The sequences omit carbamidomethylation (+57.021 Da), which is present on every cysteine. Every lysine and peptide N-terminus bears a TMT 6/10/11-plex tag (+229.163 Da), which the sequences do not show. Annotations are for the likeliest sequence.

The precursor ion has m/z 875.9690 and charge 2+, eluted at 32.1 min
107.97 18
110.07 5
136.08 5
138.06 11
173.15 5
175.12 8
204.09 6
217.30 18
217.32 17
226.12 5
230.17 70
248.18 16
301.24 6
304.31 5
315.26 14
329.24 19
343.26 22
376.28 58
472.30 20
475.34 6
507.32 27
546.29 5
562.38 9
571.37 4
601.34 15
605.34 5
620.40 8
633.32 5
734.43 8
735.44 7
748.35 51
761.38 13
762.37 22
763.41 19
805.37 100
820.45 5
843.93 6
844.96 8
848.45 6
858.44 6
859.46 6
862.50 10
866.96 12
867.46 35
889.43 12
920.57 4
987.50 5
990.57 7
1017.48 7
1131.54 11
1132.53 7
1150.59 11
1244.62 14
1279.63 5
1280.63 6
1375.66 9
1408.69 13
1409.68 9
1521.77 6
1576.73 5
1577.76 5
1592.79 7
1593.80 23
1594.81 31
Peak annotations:
* 376.28 = y1 +K
* 507.32 = y2 +M
* 620.40 = y3 +I
* 862.50 = y5 +QN
* 990.57 = y6 +Q
* 1150.59 = y7 +C
* 1279.63 = y8 +E
* 1408.69 = y9 +E
* 343.26 = b1 +I
* 472.30 = b2 +E
* 601.34 = b3 +E
* 761.38 = b4 +C
* 889.43 = b5 +Q
* 1017.48 = b6 +Q
* 1131.54 = b7 +N
* 1244.62 = b8 +I
* 1375.66 = b9 +M
* 315.26 = a1
* 866.96 = precursor-18^2
* 867.46 = precursor-17^2
* 230.17 = tag ion
* 1280.63 = y8 13C
Peptide: IEECQQNIMK
Match probability: 99%
Mods: only the fixed ones | Monoisotopic mass: 1749.9159 Da | Error: +4.3 ppm | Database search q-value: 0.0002

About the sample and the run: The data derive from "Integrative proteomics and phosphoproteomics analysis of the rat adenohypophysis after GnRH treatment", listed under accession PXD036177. Material from Rattus norvegicus was analysed. Conditions of this sample: material: adenohypophysis; multiplexed conditions: negative control and GnRH (gonadorelin) treated. The enzyme used for digestion was trypsin. Which instrument and fragmentation? Q Exactive HF and HCD.